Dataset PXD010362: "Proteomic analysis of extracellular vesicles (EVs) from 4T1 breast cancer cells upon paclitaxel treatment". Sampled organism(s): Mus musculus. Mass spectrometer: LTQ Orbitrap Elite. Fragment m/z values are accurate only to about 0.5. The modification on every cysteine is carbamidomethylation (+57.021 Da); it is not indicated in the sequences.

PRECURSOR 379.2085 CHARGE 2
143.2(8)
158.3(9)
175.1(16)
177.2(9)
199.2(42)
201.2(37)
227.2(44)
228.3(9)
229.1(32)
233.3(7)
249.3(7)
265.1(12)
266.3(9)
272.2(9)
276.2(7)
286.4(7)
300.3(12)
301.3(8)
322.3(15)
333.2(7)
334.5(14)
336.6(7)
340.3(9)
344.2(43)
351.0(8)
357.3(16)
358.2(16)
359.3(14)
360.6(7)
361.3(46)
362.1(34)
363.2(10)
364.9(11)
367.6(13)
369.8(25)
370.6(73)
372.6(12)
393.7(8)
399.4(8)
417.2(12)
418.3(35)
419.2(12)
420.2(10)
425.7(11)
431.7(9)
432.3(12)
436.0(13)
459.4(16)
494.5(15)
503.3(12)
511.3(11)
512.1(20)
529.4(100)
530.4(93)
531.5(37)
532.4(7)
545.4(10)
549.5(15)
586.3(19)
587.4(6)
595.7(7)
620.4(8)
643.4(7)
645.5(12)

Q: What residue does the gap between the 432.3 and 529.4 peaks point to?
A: Gap 97.1: proline (P), residue mass 97.1.

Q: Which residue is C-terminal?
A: It is lysine (K).

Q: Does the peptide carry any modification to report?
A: Yes. Modification entry: acetylation on the N-terminus.

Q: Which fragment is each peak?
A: y4 = 432.3, y5 = 529.4, y5++ = 265.1, b2 = 229.1, b5 = 512.1, a2 = 201.2, p-H2O++ = 370.6

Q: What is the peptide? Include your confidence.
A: (+42.01)-VSPEGVK, 0.85

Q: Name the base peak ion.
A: At m/z 529.4 the ion is y5, which denotes the last 5 residues (PEGVK), charge 1+.

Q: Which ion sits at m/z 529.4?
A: The signal at m/z 529.4 corresponds to y5, namely the last 5 residues (PEGVK), charge 1+.

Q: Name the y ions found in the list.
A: y4 and y5.